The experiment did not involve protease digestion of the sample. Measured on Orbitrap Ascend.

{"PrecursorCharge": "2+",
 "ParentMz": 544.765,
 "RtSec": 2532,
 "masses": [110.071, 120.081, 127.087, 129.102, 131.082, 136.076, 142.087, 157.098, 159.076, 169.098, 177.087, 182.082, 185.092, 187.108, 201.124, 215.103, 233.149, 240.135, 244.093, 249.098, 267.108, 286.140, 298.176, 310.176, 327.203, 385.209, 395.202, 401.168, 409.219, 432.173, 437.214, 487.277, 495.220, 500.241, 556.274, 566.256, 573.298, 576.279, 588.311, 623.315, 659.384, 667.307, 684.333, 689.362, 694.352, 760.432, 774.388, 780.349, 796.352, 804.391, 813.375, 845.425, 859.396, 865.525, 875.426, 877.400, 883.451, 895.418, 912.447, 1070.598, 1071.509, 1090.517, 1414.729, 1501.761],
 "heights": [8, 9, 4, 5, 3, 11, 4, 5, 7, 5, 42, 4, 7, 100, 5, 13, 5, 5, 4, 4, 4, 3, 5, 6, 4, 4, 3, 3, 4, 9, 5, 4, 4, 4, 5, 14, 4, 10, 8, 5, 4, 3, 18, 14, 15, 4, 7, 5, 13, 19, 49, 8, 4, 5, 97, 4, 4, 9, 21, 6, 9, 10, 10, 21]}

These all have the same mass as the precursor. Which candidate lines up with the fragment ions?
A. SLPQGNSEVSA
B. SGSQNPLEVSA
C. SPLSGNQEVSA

Candidate C. Matched b and y ion counts: 6 for A, 4 for B and 8 for C.

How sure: confident, 99%
Ion assignments: y2 at 177.087, b2 at 185.092, b3 at 298.176, b4 at 385.209, b6 at 556.274, b7 at 684.333, b8 at 813.375, b9 at 912.447, y2-H2O at 159.076, b7-NH3 at 667.307, b8-NH3 at 796.352, b9-NH3 at 895.418, a2 at 157.098